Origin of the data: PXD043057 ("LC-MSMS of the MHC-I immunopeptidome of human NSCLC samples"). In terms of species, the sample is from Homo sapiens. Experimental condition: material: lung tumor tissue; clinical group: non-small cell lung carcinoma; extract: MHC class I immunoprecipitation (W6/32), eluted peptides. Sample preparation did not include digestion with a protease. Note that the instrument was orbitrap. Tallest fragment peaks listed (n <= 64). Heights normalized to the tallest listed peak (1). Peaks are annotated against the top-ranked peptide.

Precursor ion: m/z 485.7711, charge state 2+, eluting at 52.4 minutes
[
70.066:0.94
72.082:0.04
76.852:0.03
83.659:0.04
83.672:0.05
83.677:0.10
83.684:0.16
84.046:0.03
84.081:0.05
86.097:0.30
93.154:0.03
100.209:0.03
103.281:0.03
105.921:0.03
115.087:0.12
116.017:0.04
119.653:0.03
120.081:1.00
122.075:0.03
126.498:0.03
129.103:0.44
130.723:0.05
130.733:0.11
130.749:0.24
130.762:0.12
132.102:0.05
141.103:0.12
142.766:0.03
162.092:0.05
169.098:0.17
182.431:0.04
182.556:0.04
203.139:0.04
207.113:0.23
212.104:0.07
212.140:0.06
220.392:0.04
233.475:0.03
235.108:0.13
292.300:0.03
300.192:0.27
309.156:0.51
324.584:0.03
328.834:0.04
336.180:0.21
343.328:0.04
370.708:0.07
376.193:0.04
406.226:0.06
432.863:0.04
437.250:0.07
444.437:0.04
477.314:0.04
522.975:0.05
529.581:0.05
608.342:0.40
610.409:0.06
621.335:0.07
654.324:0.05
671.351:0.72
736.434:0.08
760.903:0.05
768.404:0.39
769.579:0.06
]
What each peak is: 132.102 is y1 +L, 203.139 is y2 +A, 300.192 is y3 +P, 608.342 is y6 +PPN, 736.434 is y7 +K, 235.108 is b2 +FS, 671.351 is b6, 336.180 is b6²⁺, 768.404 is b7 +P, 654.324 is b6-NH3, 376.193 is b7-NH3²⁺, 207.113 is a2, 141.103 is int. PA-CO, 169.098 is int. PA, 212.104 is int. PN, 309.156 is int. PPN, 437.250 is int. KPPN, 70.066 is imm. P, 84.081 is imm. K-NH3, 86.097 is imm. L/I, 120.081 is imm. F
Match: FSKPPNPAL, almost certain, 99%
Calculated mass: 969.5284 Da
Matched intensity: 68%
Protein match: Zinc finger CCCH domain-containing protein 8 (ZC3H8, Q8N5P1)
Position in protein: 7-15